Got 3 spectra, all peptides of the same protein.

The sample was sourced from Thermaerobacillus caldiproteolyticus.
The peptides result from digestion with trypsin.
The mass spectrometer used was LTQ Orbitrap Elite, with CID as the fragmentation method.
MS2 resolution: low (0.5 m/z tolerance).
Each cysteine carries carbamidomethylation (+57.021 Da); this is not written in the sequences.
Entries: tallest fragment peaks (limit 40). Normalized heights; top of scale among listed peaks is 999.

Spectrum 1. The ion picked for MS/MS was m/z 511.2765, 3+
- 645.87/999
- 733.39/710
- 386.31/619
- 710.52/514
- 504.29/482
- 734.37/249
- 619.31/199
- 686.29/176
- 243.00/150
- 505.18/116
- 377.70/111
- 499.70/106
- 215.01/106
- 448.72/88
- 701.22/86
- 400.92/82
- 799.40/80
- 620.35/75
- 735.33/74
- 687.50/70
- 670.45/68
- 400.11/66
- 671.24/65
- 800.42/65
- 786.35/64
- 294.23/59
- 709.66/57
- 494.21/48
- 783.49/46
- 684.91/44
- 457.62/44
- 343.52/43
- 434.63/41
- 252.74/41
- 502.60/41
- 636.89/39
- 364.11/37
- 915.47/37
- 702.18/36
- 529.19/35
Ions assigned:
294.23 y2
504.29 y4
252.74 y4 2+
619.31 y5
733.39 y6
243.00 b2
686.29 b5
799.40 b6
400.11 b6 2+
215.01 a2
448.72 b7-NH3 2+ or b7-H2O 2+
505.18 y4 iso1
620.35 y5 iso1
734.37 y6 iso1
Interpretation: LEKEWINDPLFK
Conf.: secure, 99%
Also possible: none close

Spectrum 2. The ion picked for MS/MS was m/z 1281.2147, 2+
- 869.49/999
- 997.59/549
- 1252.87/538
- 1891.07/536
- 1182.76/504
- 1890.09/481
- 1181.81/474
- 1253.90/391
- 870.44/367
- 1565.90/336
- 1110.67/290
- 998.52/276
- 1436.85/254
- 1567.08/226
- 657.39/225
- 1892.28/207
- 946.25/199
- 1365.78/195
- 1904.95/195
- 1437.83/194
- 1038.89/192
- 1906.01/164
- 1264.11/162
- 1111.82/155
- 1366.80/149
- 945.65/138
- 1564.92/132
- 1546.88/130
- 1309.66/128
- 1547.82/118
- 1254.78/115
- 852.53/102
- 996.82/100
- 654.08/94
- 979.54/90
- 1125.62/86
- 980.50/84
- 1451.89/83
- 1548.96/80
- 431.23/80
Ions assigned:
431.23 y4
657.39 y6
869.49 y8
997.59 y9
1110.67 y10
1181.81 y11
1252.87 y12
1365.78 y13
1436.85 y14
1565.90 y15
1890.09 y18
945.65 y18 2+
1038.89 y20 2+
1125.62 b11
1309.66 b13
1451.89 b15
1564.92 b16
1904.95 b19
852.53 y8-NH3
1546.88 b16-H2O
979.54 b10-NH3 or y9-H2O
870.44 y8 iso1
998.52 y9 iso1
1111.82 y10 iso1
1253.90 y12 iso1
1366.80 y13 iso1
1437.83 y14 iso1
1567.08 y15 iso1
1891.07 y18 iso1
1906.01 b19 iso1
Interpretation: VVGTEGEPNLEAIAALKPDLIIGNK
Conf.: secure, 99%
Also possible: none close

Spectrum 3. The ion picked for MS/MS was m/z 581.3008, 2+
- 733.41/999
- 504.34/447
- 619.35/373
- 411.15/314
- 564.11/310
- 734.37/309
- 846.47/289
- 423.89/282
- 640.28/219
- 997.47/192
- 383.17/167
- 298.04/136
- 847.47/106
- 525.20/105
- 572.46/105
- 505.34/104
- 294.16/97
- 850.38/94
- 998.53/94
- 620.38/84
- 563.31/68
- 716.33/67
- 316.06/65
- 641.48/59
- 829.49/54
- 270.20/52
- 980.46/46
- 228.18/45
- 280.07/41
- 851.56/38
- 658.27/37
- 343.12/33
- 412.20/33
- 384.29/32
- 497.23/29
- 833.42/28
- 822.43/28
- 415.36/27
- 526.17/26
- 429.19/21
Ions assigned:
294.16 y2
504.34 y4
619.35 y5
733.41 y6
846.47 y7
423.89 y7 2+
316.06 b2
429.19 b3
658.27 b5
716.33 y6-NH3
829.49 y7-NH3
298.04 b2-H2O
411.15 b3-H2O
525.20 b4-H2O
640.28 b5-H2O
850.38 b7-H2O
997.47 b8-H2O
572.46 p-H2O 2+
505.34 y4 iso1
620.38 y5 iso1
734.37 y6 iso1
847.47 y7 iso1
851.56 b7-H2O iso1
998.53 b8-H2O iso1
Interpretation: EWINDPLFK
Conf.: secure, 99%
Also possible: none close

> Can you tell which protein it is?
Iron complex transport system substrate-binding protein (HNR31_001983, A0A7V9Z6Y2).

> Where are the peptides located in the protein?
VVGTEGEPNLEAIAALKPDLIIGNK (106-130), LEKEWINDPLFK (271-282), EWINDPLFK (274-282).

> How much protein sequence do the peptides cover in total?
37 of 323 residues covered (11%).